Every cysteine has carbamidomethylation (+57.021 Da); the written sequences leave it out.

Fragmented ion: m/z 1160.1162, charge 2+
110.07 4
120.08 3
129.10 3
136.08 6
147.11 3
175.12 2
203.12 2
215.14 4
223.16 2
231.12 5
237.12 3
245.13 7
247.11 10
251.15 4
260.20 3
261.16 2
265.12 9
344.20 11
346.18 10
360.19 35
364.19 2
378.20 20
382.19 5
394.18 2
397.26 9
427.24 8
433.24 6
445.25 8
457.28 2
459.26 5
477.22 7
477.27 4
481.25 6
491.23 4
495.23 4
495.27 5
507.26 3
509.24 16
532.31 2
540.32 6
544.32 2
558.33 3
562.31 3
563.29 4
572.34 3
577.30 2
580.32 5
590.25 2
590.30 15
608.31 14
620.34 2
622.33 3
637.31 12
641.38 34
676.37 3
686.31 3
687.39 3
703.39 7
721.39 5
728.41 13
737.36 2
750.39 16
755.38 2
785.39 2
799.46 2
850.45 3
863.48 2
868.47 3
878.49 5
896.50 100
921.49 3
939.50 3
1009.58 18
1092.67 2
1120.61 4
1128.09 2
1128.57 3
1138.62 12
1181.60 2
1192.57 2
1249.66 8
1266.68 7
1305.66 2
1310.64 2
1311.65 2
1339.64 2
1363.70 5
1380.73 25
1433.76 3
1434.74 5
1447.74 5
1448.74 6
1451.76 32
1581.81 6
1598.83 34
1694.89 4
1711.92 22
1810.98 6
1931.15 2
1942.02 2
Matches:
* YTIMVLFANQEIPASPFHIK | very high, 99%
PTMs: none
Formula: C110H167N25O28S
Monoisotopic mass: 2318.2133 Da
Error: +2.0 ppm
Explained intensity: 81%
Backbone bonds with an ion: 17 of 19
Protein: Filamin-C (FLNC, Q14315)
Protein positions: 841-860
Organism: Homo sapiens
Neutral mass: 2318.218 Da
Assignments:
y1	147.11
y2	260.20
y3	397.26
y4	544.32
y5	641.38
y6	728.41
y8	896.50
y9	1009.58
y10	1138.62
y11	1266.68
y12	1380.73
y13	1451.76
y14	1598.83
y15	1711.92
y16	1810.98
y17	1942.02
b2	265.12
b3	378.20
b4	509.24
b5	608.31
b6	721.39
b7	868.47
b8	939.50
b10	1181.60
b11	1310.64
y1-H2O	129.10
y8-H2O	878.49
y10-H2O	1120.61
y11-NH3	1249.66
y12-NH3	1363.70
y13-H2O	1433.76
y13-NH3	1434.74
y14-NH3	1581.81
y15-NH3	1694.89
b2-H2O	247.11
b3-H2O	360.19
b4-H2O	491.23
b5-H2O	590.30
b7-H2O	850.45
b8-H2O	921.49
a2	237.12
a4	481.25
a5	580.32
int MV-CO	203.12
int TI	215.14
int HI-CO	223.16
int MV	231.12
int IM	245.13
int HI	251.15
int LF	261.16
int IMV	344.20
int TIM	346.18
int PFH	382.19
int TIMV	445.25
int IMVL	457.28
int PFHI	495.27
int PASPFH	637.31
immonium H	110.07
immonium F	120.08
immonium Y	136.08
b11 iso1	1311.65

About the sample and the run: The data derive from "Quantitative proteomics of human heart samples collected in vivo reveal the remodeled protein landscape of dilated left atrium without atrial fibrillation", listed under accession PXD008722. Sample organism: Homo sapiens. The sample: material: right atrium biopsy; clinical group: mitral valve regurgitation; fraction: 6. Digestion was done with trypsin. Instrument: Q Exactive; fragmentation: HCD.